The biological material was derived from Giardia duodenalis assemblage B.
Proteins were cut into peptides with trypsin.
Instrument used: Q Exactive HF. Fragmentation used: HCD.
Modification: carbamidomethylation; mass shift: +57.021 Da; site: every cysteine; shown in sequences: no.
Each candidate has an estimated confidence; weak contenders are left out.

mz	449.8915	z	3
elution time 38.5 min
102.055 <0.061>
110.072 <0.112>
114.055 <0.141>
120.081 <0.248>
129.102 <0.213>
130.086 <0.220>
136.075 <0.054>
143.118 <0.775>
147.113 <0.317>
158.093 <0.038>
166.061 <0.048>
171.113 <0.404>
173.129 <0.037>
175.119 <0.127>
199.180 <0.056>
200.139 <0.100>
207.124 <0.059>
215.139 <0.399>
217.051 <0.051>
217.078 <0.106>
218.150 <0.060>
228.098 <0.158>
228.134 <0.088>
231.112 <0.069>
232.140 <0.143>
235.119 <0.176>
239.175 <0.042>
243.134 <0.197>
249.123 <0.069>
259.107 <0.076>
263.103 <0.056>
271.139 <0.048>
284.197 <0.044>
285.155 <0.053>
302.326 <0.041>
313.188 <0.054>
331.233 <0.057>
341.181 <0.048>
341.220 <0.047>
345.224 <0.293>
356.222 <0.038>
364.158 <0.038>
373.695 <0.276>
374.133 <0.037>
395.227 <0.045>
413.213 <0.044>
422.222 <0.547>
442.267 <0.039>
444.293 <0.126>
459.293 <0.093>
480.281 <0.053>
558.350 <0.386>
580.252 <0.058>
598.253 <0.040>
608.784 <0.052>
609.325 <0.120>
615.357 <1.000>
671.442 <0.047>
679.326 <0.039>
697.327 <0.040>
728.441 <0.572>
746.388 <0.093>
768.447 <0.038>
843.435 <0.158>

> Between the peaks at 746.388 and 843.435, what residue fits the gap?
The distance between the peaks is 97.047, which fits the residue mass of proline (P), 97.053.

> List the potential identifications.
  LEFDPHEFSVK | 99%

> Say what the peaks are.
422.222 [y7(2+)], 215.139 [a2], 147.113 [y1], 373.695 [y6(2+)], 120.081 [F immonium], 130.086 [y1-17], 129.102 [y1-18], 243.134 [b2], 843.435 [y7], 609.325 [y5], 110.072 [H immonium], 746.388 [y6], 102.055 [E immonium], 480.281 [y4], 608.784 [y10-18(2+)], 413.213 [y7-18(2+)], 697.327 [int. PHEFSV]